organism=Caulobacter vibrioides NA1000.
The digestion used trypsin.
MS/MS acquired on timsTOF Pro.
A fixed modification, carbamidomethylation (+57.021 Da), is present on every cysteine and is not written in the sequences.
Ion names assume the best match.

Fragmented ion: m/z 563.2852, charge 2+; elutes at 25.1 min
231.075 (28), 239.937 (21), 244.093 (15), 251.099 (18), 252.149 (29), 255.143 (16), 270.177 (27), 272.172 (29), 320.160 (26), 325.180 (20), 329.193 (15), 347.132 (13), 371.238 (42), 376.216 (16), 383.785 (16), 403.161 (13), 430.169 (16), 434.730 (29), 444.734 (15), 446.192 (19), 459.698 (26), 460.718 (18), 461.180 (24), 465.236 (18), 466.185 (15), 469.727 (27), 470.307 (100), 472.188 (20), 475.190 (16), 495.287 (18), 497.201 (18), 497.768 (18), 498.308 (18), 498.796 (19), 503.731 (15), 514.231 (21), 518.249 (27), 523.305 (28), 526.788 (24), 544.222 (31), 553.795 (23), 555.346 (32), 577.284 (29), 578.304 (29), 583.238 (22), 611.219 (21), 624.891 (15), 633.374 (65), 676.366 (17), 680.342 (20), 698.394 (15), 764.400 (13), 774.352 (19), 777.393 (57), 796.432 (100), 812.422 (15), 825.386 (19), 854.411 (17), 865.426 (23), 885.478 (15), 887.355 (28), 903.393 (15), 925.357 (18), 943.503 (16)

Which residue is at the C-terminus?
Arginine, symbol R.

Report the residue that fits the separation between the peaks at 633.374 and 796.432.
The interval measures 163.058 and matches tyrosine (Y), residue mass 163.063.

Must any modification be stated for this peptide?
Modifications to report: none.

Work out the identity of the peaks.
y(4) at 470.307, y(6) at 796.432, y(5) at 633.374, y(3) at 371.238, y(2) at 272.172, b(8) at 854.411, b(5)-H2O at 475.190, y(2)-NH3 at 255.143

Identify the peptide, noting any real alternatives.
GGQSYYVVPR
Match confidence: 0.99
Close rivals: none

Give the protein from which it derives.
Transcription-repair-coupling factor (mfd, A0A0H3C9F5), residues 815 to 824.

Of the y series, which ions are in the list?
y2, y3, y4, y5 and y6.